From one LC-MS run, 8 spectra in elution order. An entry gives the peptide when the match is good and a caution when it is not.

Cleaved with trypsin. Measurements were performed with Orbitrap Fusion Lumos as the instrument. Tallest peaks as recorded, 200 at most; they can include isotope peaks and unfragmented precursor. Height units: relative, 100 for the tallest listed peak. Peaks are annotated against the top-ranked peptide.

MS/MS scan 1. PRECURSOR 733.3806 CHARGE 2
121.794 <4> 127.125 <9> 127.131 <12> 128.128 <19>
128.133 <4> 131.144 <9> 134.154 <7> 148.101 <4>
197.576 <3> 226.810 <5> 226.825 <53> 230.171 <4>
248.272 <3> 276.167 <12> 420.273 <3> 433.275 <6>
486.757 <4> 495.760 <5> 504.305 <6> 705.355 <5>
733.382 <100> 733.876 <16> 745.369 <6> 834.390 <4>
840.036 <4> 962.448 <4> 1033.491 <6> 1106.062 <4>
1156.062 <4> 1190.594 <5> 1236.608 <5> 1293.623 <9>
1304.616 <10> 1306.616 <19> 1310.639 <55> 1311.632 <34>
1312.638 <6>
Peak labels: y2 = 276.167 | y6 = 705.355 | y7 = 834.390 | y8 = 962.448 | y9 = 1033.491 | b1 = 433.275 | b2 = 504.305 | b8 = 1190.594 | prec++ = 733.382 | tag reporter = 127.125 | tag reporter = 127.131 | tag reporter = 128.128 | tag reporter = 128.133 | tag reporter = 131.144 | tag reporter = 134.154
Peptide call: [+304.2071]-QAQQ[+0.9840]QTAETR, probable; [+304.2071]-QAQQQ[+0.9840]TAETR, unlikely; [+304.2071]-QAQ[+0.9840]QQTAETR, unlikely
The fragments leave the site open.
Chemical formula: C53[13C]7H101N17[15N]2O23

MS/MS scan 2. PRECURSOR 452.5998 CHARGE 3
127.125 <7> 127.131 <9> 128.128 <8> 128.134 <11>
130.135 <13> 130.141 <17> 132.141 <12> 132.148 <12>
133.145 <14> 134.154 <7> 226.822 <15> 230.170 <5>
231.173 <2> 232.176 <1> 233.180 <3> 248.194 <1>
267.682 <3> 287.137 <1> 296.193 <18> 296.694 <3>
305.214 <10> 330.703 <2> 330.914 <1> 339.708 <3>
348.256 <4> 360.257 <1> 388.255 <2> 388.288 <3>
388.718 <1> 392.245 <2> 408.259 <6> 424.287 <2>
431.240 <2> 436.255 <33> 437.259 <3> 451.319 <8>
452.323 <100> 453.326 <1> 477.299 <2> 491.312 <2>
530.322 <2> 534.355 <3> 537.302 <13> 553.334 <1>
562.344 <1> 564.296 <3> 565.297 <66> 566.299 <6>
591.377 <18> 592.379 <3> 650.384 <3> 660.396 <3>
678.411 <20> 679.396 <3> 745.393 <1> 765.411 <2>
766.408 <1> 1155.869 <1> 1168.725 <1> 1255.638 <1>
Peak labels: y2 = 534.355 | y2++ = 267.682 | y3 = 591.377 | y3++ = 296.193 | y4 = 678.411 | y4++ = 339.708 | b1 = 436.255 | b2 = 565.297 | b4 = 765.411 | y4-H2O = 660.396 | y4-H2O++ = 330.703 | a1 = 408.259 | a2 = 537.302 | a3 = 650.384 | whole tag = 305.214 | tag reporter = 127.125 | tag reporter = 127.131 | tag reporter = 128.128 | tag reporter = 128.134 | tag reporter = 130.135 | tag reporter = 130.141 | tag reporter = 132.141 | tag reporter = 132.148 | tag reporter = 133.145 | tag reporter = 134.154 | y3++ M+1 = 296.694 | b1 M+1 = 437.259 | b2 M+1 = 566.299 | y3 M+1 = 592.379 | b4 M+1 = 766.408
Peptide call: [+304.2071]-MELSGT[-18.0106]K[+304.2071], probable
Chemical formula: C47[13C]14H104N10[15N]4O17S

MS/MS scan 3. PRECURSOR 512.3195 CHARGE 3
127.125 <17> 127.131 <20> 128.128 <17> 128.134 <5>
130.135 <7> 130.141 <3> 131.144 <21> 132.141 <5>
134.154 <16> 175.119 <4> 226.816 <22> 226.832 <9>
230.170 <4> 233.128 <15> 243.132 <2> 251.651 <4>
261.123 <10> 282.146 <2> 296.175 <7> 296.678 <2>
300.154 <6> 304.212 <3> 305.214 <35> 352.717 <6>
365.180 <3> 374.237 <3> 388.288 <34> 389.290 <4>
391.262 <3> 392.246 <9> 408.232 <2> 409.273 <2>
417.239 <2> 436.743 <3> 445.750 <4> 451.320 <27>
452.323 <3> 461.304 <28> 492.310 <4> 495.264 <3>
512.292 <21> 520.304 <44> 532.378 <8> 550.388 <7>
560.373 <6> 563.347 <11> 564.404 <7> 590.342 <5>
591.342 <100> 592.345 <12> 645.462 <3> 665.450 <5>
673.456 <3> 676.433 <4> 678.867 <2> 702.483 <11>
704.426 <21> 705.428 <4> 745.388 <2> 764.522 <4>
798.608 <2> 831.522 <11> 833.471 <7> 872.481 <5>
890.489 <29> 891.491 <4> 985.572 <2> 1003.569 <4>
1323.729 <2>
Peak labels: none made
Peptide call: unknown

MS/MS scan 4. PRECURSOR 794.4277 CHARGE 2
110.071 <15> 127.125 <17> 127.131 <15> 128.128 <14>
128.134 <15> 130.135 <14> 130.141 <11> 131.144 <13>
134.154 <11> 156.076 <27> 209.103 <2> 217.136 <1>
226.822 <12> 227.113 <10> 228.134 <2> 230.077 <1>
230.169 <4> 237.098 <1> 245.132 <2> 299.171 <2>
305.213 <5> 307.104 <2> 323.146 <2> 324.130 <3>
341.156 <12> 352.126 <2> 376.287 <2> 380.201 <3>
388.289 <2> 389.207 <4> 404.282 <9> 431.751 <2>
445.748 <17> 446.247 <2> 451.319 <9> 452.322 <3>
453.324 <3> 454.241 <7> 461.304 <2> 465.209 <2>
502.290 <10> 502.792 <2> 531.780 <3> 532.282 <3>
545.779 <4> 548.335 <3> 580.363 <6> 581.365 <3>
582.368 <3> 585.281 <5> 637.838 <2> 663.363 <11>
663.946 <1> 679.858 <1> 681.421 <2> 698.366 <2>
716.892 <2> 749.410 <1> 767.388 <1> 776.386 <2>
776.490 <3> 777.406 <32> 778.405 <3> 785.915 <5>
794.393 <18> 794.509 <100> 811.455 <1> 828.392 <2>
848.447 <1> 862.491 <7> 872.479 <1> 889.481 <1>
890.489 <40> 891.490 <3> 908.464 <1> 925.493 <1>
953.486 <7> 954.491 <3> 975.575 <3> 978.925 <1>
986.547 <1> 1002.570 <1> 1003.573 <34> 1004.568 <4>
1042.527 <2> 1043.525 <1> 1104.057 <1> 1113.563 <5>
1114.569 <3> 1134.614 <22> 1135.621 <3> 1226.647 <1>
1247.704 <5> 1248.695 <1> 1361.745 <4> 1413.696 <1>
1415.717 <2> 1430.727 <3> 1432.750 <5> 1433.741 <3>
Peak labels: y1 = 156.076 | y2 = 227.113 | y3 = 341.156 | y4 = 454.241 | y5 = 585.281 | y6 = 698.366 | y7 = 811.455 | y8 = 925.493 | b1 = 404.282 | b2 = 461.304 | b3 = 548.335 | b4 = 663.363 | b5 = 777.406 | b6 = 890.489 | b7 = 1003.573 | b8 = 1134.614 | b9 = 1247.704 | b10 = 1361.745 | y2-H2O = 209.103 | y3-H2O = 323.146 | y3-NH3 = 324.130 | y8-NH3 = 908.464 | b6-H2O = 872.479 | b7-NH3 = 986.547 | a1 = 376.287 | a5 = 749.410 | a6 = 862.491 | a7 = 975.575 | prec-NH3++ = 785.915 | int LM-CO = 217.136 | int NL = 228.134 | int DN = 230.077 | int LM = 245.132 | int INA = 299.171 | immonium H = 110.071 | whole tag = 305.213 | tag reporter = 127.125 | tag reporter = 127.131 | tag reporter = 128.128 | tag reporter = 128.134 | tag reporter = 130.135 | tag reporter = 130.141 | tag reporter = 131.144 | tag reporter = 134.154 | b5 M+1 = 778.405 | b6 M+1 = 891.490 | b7 M+1 = 1004.568 | b8 M+1 = 1135.621
Peptide call: [+304.2071]-VGSDNLLMINAH, confident
Chemical formula: C62[13C]7H115N17[15N]2O21S

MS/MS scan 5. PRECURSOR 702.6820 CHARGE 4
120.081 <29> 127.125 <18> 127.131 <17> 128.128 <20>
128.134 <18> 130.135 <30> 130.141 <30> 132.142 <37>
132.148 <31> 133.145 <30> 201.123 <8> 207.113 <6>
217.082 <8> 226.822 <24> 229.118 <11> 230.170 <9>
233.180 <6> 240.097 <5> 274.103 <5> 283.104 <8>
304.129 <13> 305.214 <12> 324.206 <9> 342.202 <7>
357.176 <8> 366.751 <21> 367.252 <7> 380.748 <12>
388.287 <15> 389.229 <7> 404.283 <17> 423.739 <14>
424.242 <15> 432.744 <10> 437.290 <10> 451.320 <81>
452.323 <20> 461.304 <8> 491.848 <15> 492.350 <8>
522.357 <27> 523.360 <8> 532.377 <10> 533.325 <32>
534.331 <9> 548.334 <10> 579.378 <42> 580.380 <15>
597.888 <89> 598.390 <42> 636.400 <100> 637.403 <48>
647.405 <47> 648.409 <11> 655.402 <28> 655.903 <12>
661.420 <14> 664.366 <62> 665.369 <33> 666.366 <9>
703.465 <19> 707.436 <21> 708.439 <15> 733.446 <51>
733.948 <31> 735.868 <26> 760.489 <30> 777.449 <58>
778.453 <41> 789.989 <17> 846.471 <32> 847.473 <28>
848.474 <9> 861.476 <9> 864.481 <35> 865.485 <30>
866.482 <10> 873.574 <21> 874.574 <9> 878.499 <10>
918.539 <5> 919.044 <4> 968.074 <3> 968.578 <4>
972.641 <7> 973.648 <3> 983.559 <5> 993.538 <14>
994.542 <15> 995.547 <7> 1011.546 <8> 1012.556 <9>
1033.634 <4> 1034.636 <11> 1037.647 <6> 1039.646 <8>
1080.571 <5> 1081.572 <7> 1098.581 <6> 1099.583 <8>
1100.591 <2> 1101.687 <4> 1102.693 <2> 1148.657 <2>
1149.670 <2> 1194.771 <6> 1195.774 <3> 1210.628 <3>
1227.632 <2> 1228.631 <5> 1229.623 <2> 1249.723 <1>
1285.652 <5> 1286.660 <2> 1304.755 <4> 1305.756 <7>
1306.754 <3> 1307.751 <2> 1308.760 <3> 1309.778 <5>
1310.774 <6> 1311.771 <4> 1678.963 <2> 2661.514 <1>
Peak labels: y1 = 451.320 | y3++ = 491.848 | y5 = 1194.771 | y5++ = 597.888 | y6++ = 655.402 | y8++ = 733.446 | y9++ = 789.989 | y11++ = 918.539 | y12++ = 968.074 | b2 = 532.377 | b3 = 647.405 | b3++ = 324.206 | b4 = 760.489 | b4++ = 380.748 | b5 = 873.574 | b5++ = 437.290 | b6 = 972.641 | b7 = 1101.687 | int DII = 342.202 | int VEQ = 357.176 | int K[+304.2071]DI = 661.420 | whole tag = 305.214 | tag reporter = 127.125 | tag reporter = 127.131 | tag reporter = 128.128 | tag reporter = 128.134 | tag reporter = 130.135 | tag reporter = 130.141 | tag reporter = 132.142 | tag reporter = 132.148 | tag reporter = 133.145 | y1 M+1 = 452.323 | y3++ M+1 = 492.350 | y5++ M+1 = 598.390 | b3 M+1 = 648.409 | y6++ M+1 = 655.903 | y8++ M+1 = 733.948 | b5 M+1 = 874.574 | y11++ M+1 = 919.044 | y12++ M+1 = 968.578 | b6 M+1 = 973.648 | b7 M+1 = 1102.693 | y5 M+1 = 1195.774
Peptide call: VK[+304.2071]DIIVEQLGVDPDK[+304.2071]VK[+304.2071], confident
Chemical formula: C109[13C]21H222N24[15N]6O36

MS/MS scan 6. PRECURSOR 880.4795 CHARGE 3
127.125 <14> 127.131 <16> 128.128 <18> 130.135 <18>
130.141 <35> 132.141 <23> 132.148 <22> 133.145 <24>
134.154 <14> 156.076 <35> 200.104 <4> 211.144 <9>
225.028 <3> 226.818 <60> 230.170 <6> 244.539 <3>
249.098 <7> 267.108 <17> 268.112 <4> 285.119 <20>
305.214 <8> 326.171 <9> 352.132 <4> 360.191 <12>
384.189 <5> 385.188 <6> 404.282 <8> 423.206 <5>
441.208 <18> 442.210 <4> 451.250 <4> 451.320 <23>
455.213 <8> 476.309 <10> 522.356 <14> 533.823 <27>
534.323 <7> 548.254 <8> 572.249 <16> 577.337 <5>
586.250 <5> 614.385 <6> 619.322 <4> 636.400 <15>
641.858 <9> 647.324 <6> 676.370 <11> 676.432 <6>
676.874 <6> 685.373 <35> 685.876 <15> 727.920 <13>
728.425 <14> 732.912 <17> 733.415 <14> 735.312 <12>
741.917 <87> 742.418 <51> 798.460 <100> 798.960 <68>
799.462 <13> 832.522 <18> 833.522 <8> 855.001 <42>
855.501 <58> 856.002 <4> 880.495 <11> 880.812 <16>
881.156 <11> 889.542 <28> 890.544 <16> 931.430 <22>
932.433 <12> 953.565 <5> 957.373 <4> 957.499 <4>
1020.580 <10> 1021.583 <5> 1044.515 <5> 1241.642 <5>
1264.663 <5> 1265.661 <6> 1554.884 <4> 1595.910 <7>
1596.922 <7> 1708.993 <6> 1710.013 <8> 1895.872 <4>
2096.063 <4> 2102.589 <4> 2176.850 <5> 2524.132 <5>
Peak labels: y1 = 156.076 | y2 = 285.119 | y3 = 384.189 | y4 = 441.208 | y5 = 572.249 | y6 = 735.312 | y8 = 931.430 | y9 = 1044.515 | b1 = 404.282 | b3++ = 476.309 | b4++ = 533.823 | b5++ = 577.337 | b6++ = 641.858 | b7++ = 685.373 | b8++ = 741.917 | b9 = 1595.910 | b9++ = 798.460 | b10 = 1708.993 | b10++ = 855.001 | y2-H2O = 267.108 | b7-H2O++ = 676.370 | b8-H2O++ = 732.912 | int LP = 211.144 | int YMG = 352.132 | int PVY = 360.191 | int PVYMG = 548.254 | int PVYMGV = 647.324 | whole tag = 305.214 | tag reporter = 127.125 | tag reporter = 127.131 | tag reporter = 128.128 | tag reporter = 130.135 | tag reporter = 130.141 | tag reporter = 132.141 | tag reporter = 132.148 | tag reporter = 133.145 | tag reporter = 134.154 | y2-H2O M+1 = 268.112 | y4 M+1 = 442.210 | b4++ M+1 = 534.323 | b7-H2O++ M+1 = 676.874 | b7++ M+1 = 685.876 | b8-H2O++ M+1 = 733.415 | b8++ M+1 = 742.418 | b9++ M+1 = 798.960 | b9++ M+2 = 799.462 | b10++ M+1 = 855.501 | b10++ M+2 = 856.002 | y8 M+1 = 932.433 | b9 M+1 = 1596.922
Peptide call: [+304.2071]-VK[+304.2071]DDSESLLLPVYMGVEH, confident
Chemical formula: C106[13C]14H193N23[15N]4O36S

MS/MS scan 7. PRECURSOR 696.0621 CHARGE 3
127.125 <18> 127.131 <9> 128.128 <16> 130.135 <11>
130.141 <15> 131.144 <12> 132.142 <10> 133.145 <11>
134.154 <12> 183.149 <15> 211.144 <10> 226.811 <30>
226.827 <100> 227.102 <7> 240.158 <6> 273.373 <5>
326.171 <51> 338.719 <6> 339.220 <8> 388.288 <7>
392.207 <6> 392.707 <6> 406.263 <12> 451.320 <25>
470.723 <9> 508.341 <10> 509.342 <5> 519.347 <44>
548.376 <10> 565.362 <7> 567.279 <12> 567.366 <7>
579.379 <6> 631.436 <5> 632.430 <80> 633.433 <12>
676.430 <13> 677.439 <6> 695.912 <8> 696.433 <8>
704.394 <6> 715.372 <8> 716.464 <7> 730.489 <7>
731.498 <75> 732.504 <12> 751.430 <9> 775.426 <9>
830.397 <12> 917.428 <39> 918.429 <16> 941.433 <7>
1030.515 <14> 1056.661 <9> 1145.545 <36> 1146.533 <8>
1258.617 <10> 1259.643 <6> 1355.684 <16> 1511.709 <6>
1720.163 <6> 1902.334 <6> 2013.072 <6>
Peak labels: y6 = 715.372 | y7 = 830.397 | y8 = 917.428 | y9 = 1030.515 | y10 = 1145.545 | y11 = 1258.617 | y12 = 1355.684 | b1 = 406.263 | b2 = 519.347 | b3 = 632.430 | b4 = 731.498 | b7 = 1056.661 | y14-H2O++ = 775.426 | int PI-CO = 183.149 | int PI = 211.144 | int PID = 326.171 | tag reporter = 127.125 | tag reporter = 127.131 | tag reporter = 128.128 | tag reporter = 130.135 | tag reporter = 130.141 | tag reporter = 131.144 | tag reporter = 132.142 | tag reporter = 133.145 | tag reporter = 134.154 | b3 M+1 = 633.433 | b4 M+1 = 732.504 | y8 M+1 = 918.429
Peptide call: [+304.2071]-TILVPIDISDSELT[-18.0106]QR, unlikely; [+304.2071]-TILVPIDISDS[-18.0106]ELTQR, unlikely; [+304.2071]-TILVPIDISDSE[-18.0106]LTQR, unlikely; [+304.2071]-TILVPIDISD[-18.0106]SELTQR, unlikely
The fragments leave the site open.

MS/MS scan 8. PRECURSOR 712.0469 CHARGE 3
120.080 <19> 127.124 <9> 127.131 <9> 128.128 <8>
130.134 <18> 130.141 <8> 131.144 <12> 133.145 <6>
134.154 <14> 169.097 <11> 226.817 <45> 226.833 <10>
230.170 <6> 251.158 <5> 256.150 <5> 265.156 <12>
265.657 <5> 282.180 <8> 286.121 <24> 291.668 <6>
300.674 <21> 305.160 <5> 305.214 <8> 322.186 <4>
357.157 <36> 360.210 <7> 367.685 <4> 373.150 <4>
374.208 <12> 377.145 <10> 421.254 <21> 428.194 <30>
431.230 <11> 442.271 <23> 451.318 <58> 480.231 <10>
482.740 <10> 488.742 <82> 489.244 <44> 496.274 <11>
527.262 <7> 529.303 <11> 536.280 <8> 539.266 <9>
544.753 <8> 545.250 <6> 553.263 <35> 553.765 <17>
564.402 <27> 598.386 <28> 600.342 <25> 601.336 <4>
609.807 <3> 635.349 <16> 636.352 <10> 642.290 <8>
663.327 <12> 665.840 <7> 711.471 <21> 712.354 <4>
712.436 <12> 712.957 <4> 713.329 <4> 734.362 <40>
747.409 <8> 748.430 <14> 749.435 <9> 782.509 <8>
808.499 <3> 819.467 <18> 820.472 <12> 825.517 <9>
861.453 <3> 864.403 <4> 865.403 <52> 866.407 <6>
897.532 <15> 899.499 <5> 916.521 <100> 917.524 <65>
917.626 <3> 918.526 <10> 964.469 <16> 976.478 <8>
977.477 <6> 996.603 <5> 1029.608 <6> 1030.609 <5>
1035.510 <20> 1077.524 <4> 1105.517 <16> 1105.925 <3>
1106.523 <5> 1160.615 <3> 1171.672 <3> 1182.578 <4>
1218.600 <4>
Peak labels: y2 = 322.186 | y3 = 421.254 | y4 = 536.280 | y5 = 635.349 | y6 = 748.430 | y7 = 819.467 | y8 = 916.521 | y9 = 1029.608 | b1 = 442.271 | b2 = 529.303 | b2++ = 265.156 | b3 = 600.342 | b3++ = 300.674 | b4 = 747.409 | b4++ = 374.208 | b5 = 861.453 | b5++ = 431.230 | b6 = 976.478 | b6++ = 488.742 | b7 = 1105.517 | b7++ = 553.263 | b8 = 1218.600 | b8++ = 609.807 | y2-NH3 = 305.160 | y8-NH3 = 899.499 | b2-H2O++ = 256.150 | b3-H2O++ = 291.668 | b6-NH3++ = 480.231 | b7-NH3++ = 544.753 | a7 = 1077.524 | int PA = 169.097 | int IPA = 282.180 | int FND = 377.145 | int PAIVD = 496.274 | immonium F = 120.080 | whole tag = 305.214 | tag reporter = 127.124 | tag reporter = 127.131 | tag reporter = 128.128 | tag reporter = 130.134 | tag reporter = 130.141 | tag reporter = 131.144 | tag reporter = 133.145 | tag reporter = 134.154 | b2++ M+1 = 265.657 | b6++ M+1 = 489.244 | b7-NH3++ M+1 = 545.250 | b7++ M+1 = 553.765 | y5 M+1 = 636.352 | y6 M+1 = 749.435 | y7 M+1 = 820.472 | y8 M+1 = 917.524 | y8 M+2 = 918.526 | b6 M+1 = 977.477 | y9 M+1 = 1030.609 | b7 M+1 = 1106.523
Peptide call: [+304.2071]-HSAFNDEIPAIVDVFR, confident
Chemical formula: C91[13C]7H149N23[15N]2O28